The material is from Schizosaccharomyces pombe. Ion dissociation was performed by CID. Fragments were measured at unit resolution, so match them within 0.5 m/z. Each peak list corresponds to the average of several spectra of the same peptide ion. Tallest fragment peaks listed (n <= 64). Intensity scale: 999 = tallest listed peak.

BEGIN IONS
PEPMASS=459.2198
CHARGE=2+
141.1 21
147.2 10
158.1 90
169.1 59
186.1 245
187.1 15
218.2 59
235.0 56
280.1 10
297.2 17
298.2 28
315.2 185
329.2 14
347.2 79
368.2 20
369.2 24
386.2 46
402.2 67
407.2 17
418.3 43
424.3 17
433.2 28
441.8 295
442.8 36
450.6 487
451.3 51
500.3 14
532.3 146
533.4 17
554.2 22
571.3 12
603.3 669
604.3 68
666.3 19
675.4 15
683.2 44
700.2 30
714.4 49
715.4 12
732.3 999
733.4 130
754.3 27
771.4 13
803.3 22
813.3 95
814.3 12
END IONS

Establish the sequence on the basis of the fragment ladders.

Precursor neutral mass is 916.425 Da (m/z 459.2198, charge state 2+).

In the y series, reading runs from the C-terminus and begins at water plus a proton (19.018):
y2 218.2: +199.2 = possibly A + K/Q (order not shown)
y3 347.2: +129.0 = E
y4 418.3: +71.1 = A
y5 532.3: +114.0 = N
y6 603.3: +71.0 = A
y7 732.3: +129.0 = E
y8 803.3: +71.0 = A
Gap from the last y ion to MH+: 114.1 = N

With a proton (1.007) as the starting point, the b ladder from the N-terminus reads:
b2 186.1: +185.1 = possibly A + N, or G + K/Q (order not shown)
b3 315.2: +129.1 = E
b4 386.2: +71.0 = A
b6 571.3: +185.1 = possibly A + N, or G + K/Q (order not shown)
b7 700.2: +128.9 = E
From the last b ion up to MH+ less water: 199.2 = possibly A + K/Q (order not shown)

What the steps support is NAEANAE[199.2]; they leave the rest open.

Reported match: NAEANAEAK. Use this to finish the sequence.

AK accounts for the 199.2 gap (calc. 199.132).
The peptide's calculated mass is 916.425 Da.

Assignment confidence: confident
Explained peaks: 732.3: y7 | 603.3: y6 | 450.6: precursor-H2O^2 | 186.1: b2 | 315.2: b3 | 532.3: y5 | 733.4: y7 M+1 | 158.1: a2 | 347.2: y3 | 604.3: y6 M+1 | 402.2: y8^2 | 218.2: y2 | 169.1: b2-NH3 | 714.4: y7-H2O | 386.2: b4 | 683.2: b7-NH3 | 418.3: y4 | 700.2: b7 | 298.2: b3-NH3 | 754.3: b8-NH3 | 369.2: b4-NH3 | 803.3: y8 | 554.2: b6-NH3 | 368.2: b4-H2O | 533.4: y5 M+1 | 571.3: b6